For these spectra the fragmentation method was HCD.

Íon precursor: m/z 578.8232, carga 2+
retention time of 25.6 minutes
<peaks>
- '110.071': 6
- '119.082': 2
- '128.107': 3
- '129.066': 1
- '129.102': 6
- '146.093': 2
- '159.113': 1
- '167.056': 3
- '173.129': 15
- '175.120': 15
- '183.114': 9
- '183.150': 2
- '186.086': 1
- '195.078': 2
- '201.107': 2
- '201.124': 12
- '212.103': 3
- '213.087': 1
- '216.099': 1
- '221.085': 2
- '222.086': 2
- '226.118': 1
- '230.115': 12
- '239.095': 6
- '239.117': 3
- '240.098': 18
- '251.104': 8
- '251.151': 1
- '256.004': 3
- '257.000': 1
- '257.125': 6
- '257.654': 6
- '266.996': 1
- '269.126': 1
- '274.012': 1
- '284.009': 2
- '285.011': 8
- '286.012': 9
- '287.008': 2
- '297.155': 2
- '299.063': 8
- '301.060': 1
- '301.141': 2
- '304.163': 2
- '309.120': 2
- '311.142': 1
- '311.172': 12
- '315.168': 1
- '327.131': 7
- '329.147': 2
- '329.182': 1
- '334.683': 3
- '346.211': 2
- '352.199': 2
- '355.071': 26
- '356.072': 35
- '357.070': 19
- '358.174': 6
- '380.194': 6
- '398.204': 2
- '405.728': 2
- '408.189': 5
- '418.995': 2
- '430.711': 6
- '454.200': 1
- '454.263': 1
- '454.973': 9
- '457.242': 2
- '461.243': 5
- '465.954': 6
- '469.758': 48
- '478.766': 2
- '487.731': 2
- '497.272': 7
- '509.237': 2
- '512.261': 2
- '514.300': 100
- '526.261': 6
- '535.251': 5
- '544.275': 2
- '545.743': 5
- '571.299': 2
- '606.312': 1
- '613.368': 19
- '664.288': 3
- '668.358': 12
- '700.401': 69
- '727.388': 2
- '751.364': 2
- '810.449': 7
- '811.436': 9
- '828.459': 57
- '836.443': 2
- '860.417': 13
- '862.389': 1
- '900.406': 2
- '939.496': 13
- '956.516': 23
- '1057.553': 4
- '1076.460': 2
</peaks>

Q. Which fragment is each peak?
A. 173.129 (a2) | 175.120 (y1) | 183.114 (b2-H2O) | 201.124 (b2) | 212.103 (int TQ-H2O) | 216.099 (int QS) | 230.115 (int TQ) | 257.125 (int QQ) | 297.155 (int QSV-H2O) | 304.163 (y2) | 311.172 (b3-H2O) | 315.168 (int QSV) | 329.182 (b3) | 358.174 (int TQQ) | 405.728 (y7-H2O++) | 457.242 (b4) | 469.758 (y8-H2O++) | 478.766 (y8++) | 497.272 (y4-NH3) | 514.300 (y4) | 526.261 (b5-H2O) | 544.275 (b5) | 613.368 (y5) | 700.401 (y6) | 810.449 (y7-H2O) | 811.436 (y7-NH3) | 828.459 (y7) | 939.496 (y8-NH3) | 956.516 (y8)

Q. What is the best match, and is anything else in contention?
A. VTQQSVPIER [0.99]

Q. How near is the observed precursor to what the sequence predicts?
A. Calculated m/z 578.8197 implies an error of +6.1 ppm.